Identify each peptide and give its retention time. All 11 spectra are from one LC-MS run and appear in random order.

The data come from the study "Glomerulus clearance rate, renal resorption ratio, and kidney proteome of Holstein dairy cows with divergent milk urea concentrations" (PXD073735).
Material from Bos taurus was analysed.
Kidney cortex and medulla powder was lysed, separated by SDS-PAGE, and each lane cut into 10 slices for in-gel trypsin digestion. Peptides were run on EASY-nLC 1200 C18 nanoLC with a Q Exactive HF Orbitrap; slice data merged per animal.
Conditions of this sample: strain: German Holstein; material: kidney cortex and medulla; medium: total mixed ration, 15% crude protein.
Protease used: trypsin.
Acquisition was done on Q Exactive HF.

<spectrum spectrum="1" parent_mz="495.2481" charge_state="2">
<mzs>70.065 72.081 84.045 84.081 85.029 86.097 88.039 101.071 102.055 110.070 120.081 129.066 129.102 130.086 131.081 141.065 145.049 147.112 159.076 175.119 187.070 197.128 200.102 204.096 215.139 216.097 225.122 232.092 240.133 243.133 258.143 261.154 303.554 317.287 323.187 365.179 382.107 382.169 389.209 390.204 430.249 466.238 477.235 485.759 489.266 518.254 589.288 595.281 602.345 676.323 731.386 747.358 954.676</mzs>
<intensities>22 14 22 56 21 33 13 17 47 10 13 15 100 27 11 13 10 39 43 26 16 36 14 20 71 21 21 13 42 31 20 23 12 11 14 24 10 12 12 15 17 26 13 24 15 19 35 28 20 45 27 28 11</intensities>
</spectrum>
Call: ELASAEQNK
Chance of being right: 0.99
Other possibilities: n/a
Fragment ions:
Imm-E-18	84.045
Imm-K-17	84.081
Imm-L/I	86.097
Imm-Q	101.071
a1	102.055
y1-18	129.102
y1-17	130.086
y1	147.112
a2	215.139
b2-18	225.122
b2	243.133
y2	261.154
y7-18(2+)	365.179
y3	389.209
y4	518.254
y5	589.288
y6	676.323
y7	747.358
Recorded at 11.4 min

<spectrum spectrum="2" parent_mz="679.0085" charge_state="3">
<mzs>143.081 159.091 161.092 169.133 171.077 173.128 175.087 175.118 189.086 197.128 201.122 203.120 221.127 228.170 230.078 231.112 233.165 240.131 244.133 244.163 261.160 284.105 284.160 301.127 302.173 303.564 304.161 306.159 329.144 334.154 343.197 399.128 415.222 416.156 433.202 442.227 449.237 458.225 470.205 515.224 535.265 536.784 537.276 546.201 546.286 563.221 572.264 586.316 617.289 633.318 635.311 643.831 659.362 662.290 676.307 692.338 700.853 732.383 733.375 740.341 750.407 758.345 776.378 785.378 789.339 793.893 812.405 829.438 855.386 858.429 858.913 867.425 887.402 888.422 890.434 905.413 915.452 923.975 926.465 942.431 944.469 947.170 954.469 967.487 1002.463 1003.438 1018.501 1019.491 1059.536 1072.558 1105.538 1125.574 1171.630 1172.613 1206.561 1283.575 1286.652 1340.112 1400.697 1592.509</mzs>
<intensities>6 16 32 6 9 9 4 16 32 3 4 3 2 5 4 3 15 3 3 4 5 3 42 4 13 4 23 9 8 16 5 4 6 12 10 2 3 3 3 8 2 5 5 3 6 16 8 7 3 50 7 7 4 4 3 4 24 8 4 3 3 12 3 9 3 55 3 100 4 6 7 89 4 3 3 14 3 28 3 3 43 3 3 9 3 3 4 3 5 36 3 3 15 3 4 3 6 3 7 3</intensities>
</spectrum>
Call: TSIFWNDVKDPVSIEER
Chance of being right: 0.99
Other possibilities: n/a
Fragment ions:
Imm-W	159.091
a2	161.092
int. PV-28	169.133
b2-18	171.077
int. SI-28	173.128
y1	175.118
b2	189.086
int. PV	197.128
int. SI	201.122
int. VK	228.170
int. ND	230.078
int. IF-28	233.165
int. IF	261.160
b3-18	284.160
int. WN	301.127
b3	302.173
y2	304.161
int. FW-28	306.159
int. NDV	329.144
int. FW	334.154
int. DVK	343.197
y7(2+)	415.222
int. WND	416.156
y3	433.202
b4	449.237
int. DVKD	458.225
int. WNDV	515.224
y9(2+)	536.784
b9-18(2+)	537.276
y4	546.286
int. FWND	563.221
y10(2+)	586.316
y5	633.318
b5	635.311
y11(2+)	643.831
y12-17(2+)	692.338
y12(2+)	700.853
y6	732.383
y13-17(2+)	785.378
y13(2+)	793.893
y7-17	812.405
y7	829.438
y14-18(2+)	858.429
y14-17(2+)	858.913
y14(2+)	867.425
y15-17(2+)	915.452
y15(2+)	923.975
y8-18	926.465
y8	944.469
y16(2+)	967.487
y9	1072.558
y10	1171.630
b10	1206.561
y11	1286.652
y12	1400.697
Recorded at 69.0 min

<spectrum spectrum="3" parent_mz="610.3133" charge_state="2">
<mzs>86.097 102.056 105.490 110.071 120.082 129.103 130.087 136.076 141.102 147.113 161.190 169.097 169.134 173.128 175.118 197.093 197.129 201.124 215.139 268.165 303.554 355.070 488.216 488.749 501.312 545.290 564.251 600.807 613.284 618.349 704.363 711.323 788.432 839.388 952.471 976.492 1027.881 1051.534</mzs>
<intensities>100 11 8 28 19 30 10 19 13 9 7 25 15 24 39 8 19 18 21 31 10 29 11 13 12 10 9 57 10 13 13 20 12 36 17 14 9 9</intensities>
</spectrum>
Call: APVIQFTNC[Propionamide]R
Chance of being right: 0.99
Other possibilities: n/a
Fragment ions:
Imm-L/I	86.097
Imm-F	120.082
a2	141.102
b2	169.097
int. PV-28	169.134
y1	175.118
int. PV	197.129
b3	268.165
y4	564.251
y5	711.323
y6	839.388
y7	952.471
y8	1051.534
Recorded at 43.5 min

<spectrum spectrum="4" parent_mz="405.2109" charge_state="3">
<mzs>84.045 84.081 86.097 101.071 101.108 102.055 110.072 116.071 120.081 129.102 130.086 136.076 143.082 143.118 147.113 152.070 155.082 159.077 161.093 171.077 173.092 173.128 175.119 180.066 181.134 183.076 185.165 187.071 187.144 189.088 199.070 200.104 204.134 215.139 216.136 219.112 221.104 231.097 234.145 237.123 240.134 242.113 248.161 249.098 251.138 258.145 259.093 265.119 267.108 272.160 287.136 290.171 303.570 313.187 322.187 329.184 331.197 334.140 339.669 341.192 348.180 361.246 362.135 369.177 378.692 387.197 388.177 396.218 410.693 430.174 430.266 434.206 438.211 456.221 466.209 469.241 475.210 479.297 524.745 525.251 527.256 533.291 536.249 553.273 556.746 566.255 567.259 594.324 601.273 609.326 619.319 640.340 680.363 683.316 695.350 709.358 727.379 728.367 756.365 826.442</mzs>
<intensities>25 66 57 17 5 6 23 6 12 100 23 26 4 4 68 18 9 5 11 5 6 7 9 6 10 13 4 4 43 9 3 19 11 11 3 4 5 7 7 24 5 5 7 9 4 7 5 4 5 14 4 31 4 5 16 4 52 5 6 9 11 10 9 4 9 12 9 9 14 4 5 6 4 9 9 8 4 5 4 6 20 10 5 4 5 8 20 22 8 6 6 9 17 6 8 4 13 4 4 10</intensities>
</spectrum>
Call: TSAQVSLADGHK
Chance of being right: 0.99
Other possibilities: n/a
Fragment ions:
Imm-Q-17	84.045
Imm-K-17	84.081
Imm-L/I	86.097
Imm-Q	101.071
Imm-K	101.108
Imm-H	110.072
y1-18	129.102
y1-17	130.086
y1	147.113
a2	161.093
b2-18	171.077
b2	189.088
b3-18	242.113
int. SLA	272.160
int. SAQ	287.136
y3	341.192
b4	388.177
y4-18	438.211
y4	456.221
b5-18	469.241
b11-18(2+)	525.251
y5	527.256
y6	640.340
y7-18	709.358
y7	727.379
y8	826.442
Recorded at 18.2 min

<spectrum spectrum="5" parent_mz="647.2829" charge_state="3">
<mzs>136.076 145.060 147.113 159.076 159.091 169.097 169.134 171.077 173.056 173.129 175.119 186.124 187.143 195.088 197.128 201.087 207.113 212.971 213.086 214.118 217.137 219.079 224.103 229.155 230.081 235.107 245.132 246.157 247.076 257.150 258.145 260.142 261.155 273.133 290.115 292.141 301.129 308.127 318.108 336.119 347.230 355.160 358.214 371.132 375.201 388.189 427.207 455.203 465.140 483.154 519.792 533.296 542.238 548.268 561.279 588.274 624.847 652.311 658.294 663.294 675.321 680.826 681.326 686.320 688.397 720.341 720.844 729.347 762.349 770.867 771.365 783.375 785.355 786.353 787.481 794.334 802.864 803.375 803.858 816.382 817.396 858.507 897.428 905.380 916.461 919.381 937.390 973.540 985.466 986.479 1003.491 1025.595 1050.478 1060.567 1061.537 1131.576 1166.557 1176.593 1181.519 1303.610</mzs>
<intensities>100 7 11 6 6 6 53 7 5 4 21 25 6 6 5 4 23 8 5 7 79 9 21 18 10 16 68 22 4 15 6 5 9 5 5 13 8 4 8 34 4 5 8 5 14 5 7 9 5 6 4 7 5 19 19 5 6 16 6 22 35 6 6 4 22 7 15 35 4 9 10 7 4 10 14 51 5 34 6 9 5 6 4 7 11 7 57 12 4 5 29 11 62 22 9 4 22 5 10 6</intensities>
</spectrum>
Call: DGYM[Oxidation]PGHYSLQNWEAR
Chance of being right: 0.99
Other possibilities: n/a
Fragment ions:
Imm-Y	136.076
a2	145.060
Imm-W	159.091
b2	173.056
y1	175.119
y2	246.157
int. PGH	292.141
a3	308.127
b3-18	318.108
b3	336.119
y3	375.201
int. PGHY	455.203
b4-18	465.140
b4	483.154
int. PGHYS	542.238
y4	561.279
y10(2+)	652.311
y5-17	658.294
y5	675.321
y11(2+)	680.826
y11(2+) M+1	681.326
y12-18(2+)	720.341
y12-17(2+)	720.844
y12(2+)	729.347
y13-64(2+)	770.867
y13-64(2+) M+1	771.365
y6-18	785.355
y6-17	786.353
y13(2+)	802.864
y6	803.375
y7	916.461
y8-17	986.479
y8	1003.491
y9	1166.557
y10	1303.610
Recorded at 51.1 min

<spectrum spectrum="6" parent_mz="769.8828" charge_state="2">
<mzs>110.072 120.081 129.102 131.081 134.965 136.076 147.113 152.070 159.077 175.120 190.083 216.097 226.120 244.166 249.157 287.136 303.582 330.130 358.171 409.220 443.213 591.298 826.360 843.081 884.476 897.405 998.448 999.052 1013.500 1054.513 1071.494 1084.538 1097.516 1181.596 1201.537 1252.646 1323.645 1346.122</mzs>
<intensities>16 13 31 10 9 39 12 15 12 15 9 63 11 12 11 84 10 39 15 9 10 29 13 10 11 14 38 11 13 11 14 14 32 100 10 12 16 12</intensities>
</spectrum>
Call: SQAAPAEQSFLFSR
Chance of being right: 0.99
Other possibilities: n/a
Fragment ions:
Imm-F	120.081
y1	175.120
b2	216.097
b3	287.136
b4	358.171
y3	409.220
y10(2+)	591.298
y7	884.476
y8	1013.500
y9	1084.538
y10	1181.596
y11	1252.646
y12	1323.645
Recorded at 55.4 min

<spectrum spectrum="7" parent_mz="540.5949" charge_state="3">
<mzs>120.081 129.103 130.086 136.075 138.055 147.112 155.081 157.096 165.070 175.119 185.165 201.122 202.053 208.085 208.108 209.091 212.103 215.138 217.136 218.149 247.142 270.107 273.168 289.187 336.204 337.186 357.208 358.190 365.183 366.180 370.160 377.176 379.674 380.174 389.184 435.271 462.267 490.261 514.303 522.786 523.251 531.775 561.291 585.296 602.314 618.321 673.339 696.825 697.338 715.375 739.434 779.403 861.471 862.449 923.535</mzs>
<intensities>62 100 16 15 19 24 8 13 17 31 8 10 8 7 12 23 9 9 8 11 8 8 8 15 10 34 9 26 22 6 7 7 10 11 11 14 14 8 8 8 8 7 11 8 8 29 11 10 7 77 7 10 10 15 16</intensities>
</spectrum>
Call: M[Oxidation]QIMTHFPGAISDR
Chance of being right: 0.90
Other possibilities: MQIM[Oxidation]THFPGAISDR [0.10]
Localization is not certain.
Fragment ions, assuming the first:
Imm-F	120.081
y1	175.119
b2-64	212.103
y7(2+)	358.190
y3	377.176
b6(2+)	379.674
b3	389.184
y4	490.261
y5	561.291
y6	618.321
y7	715.375
y8	862.449
Recorded at 46.4 min

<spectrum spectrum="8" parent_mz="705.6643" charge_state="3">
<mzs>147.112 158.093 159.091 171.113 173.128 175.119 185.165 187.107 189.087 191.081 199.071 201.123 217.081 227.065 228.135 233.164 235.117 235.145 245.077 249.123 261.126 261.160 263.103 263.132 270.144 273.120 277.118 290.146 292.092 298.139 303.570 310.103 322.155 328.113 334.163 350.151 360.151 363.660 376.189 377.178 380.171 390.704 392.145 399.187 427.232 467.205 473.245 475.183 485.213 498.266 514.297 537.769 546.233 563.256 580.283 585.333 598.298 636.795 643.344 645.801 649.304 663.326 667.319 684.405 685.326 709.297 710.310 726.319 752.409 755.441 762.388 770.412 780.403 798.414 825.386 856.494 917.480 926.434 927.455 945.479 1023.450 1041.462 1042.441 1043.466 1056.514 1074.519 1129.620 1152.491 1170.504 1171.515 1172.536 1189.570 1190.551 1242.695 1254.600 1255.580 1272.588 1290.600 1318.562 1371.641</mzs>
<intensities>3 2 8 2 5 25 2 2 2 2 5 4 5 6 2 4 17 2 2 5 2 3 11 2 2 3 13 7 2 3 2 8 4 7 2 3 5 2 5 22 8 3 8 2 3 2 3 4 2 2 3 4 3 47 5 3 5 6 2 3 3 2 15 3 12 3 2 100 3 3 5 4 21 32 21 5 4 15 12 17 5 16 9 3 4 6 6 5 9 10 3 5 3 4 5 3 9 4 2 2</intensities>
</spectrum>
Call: HPYSISLFEDTVYWSDR
Chance of being right: 0.99
Other possibilities: n/a
Fragment ions:
y1-17	158.093
Imm-W	159.091
int. SI-28	173.128
y1	175.119
int. DT-28	189.087
int. DT-18	199.071
int. SI	201.123
int. DT	217.081
int. ED-18	227.065
int. LF-28	233.164
b2	235.117
int. ED	245.077
int. FE-28	249.123
int. LF	261.160
y2-17	273.120
int. FE	277.118
y2	290.146
int. YW-28	322.155
b6-18(2+)	334.163
int. YW	350.151
y3-17	360.151
y5(2+)	363.660
y3	377.178
b3-18	380.171
b7-18(2+)	390.704
int. FED	392.145
b4-18	467.205
b8(2+)	473.245
b4	485.213
b9(2+)	537.769
y4-17	546.233
y4	563.256
b5-18	580.283
b5	598.298
b11-18(2+)	636.795
b11(2+)	645.801
b6-18	667.319
b6	685.326
y5-17	709.297
y5	726.319
b7-18	780.403
b7	798.414
y6	825.386
y7	926.434
b8	945.479
y8-18	1023.450
y8	1041.462
b9-18	1056.514
b9	1074.519
y9-18	1152.491
y9	1170.504
y9 M+1	1171.515
b11-18	1272.588
b11	1290.600
Recorded at 81.5 min

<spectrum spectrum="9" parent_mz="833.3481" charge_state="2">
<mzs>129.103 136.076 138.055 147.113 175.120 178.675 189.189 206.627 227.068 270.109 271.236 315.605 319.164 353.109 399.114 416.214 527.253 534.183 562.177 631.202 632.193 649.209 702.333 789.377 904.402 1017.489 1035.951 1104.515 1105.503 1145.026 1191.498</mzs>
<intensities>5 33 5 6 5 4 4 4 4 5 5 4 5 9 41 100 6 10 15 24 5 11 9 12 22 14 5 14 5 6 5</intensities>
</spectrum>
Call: [Gln->pyro-Glu]-QDGDYSLDSSAQPGDK
Chance of being right: 0.99
Other possibilities: n/a
Fragment ions:
y1-18	129.103
Imm-Y	136.076
y1	147.113
b2	227.068
int. PGD	270.109
y3	319.164
b4	399.114
y4	416.214
y5-17	527.253
a5	534.183
b5	562.177
b6-18	631.202
b6	649.209
y7	702.333
y8	789.377
y9	904.402
y10	1017.489
y11	1104.515
Recorded at 42.9 min

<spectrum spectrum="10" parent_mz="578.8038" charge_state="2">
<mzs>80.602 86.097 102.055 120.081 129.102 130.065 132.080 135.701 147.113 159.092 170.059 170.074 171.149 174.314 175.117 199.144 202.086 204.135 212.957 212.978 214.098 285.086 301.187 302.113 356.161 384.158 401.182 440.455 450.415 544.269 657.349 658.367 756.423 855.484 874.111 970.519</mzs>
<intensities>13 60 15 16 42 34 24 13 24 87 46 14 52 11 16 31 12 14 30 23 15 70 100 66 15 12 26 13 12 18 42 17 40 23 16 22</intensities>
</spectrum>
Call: WDVVLDQPGK
Chance of being right: 0.99
Other possibilities: n/a
Fragment ions:
Imm-L/I	86.097
y1-18	129.102
y1	147.113
Imm-W	159.092
int. VV-28	171.149
int. VV	199.144
y2	204.135
y3	301.187
b2	302.113
b3	401.182
y5	544.269
y6	657.349
y7	756.423
y8	855.484
y9	970.519
Recorded at 54.3 min

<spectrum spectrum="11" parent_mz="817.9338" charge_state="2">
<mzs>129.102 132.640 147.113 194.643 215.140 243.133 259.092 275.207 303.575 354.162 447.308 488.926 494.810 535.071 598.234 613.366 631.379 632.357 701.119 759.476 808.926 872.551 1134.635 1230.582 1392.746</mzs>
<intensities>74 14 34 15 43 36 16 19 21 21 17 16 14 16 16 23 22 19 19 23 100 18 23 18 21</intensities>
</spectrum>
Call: ELEEDFIKNELKK
Chance of being right: 0.99
Other possibilities: n/a
Fragment ions:
y1-18	129.102
y1	147.113
a2	215.140
b2	243.133
int. EE	259.092
y2	275.207
b3-18	354.162
b5-18	598.234
y5-18	613.366
y5	631.379
y10(2+)	632.357
y6	759.476
precursor-18(2+)	808.926
y7	872.551
y9	1134.635
y11	1392.746
Recorded at 51.8 min